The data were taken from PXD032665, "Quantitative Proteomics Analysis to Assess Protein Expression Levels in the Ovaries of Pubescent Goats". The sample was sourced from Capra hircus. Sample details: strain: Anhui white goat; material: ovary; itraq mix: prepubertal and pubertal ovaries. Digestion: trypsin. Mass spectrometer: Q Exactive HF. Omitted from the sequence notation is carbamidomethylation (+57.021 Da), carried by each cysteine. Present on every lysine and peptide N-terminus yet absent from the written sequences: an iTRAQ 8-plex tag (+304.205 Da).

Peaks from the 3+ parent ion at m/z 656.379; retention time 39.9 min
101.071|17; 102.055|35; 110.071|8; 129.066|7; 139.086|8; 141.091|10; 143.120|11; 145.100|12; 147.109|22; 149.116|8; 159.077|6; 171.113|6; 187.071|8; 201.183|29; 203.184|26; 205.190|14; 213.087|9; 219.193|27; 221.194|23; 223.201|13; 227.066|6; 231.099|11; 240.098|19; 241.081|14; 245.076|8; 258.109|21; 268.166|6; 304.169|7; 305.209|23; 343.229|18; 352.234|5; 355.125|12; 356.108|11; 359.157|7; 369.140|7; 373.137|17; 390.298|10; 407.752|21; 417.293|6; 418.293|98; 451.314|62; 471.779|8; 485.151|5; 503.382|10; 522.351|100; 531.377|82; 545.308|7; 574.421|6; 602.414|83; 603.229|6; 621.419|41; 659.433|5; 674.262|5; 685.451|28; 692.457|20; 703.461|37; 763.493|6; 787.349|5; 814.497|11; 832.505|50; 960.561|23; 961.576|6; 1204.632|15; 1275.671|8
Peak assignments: 451.31 y(1) +K; 522.35 y(2) +A; 621.42 y(3) +V; 692.46 y(4) +A; 763.49 y(5) +A; 418.29 b(1) +L; 531.38 b(2) +L; 602.41 b(3) +A; 703.46 b(4) +T; 832.51 b(5) +E; 960.56 b(6) +Q; 1204.63 b(8) +ED; 1275.67 b(9) +A; 685.45 b(4)-H2O; 814.50 b(5)-H2O; 390.30 a(1); 503.38 a(2); 574.42 a(3); 159.08 int DA-CO; 171.11 int AV; 187.07 int DA; 227.07 int ED-H2O; 240.10 int EQ-H2O; 245.08 int ED; 258.11 int EQ; 101.07 imm Q; 102.06 imm E; 305.21 intact tag
Sequence: LLATEQEDAAVAK
Confidence in the match: 0.99
Lower-ranked matches: none in contention
Modified residues: only the fixed ones; Intensity explained: 67%; Species: Capra hircus; Precursor neutral mass: 1966.115 Da; Order not shown by the fragments: E7-D8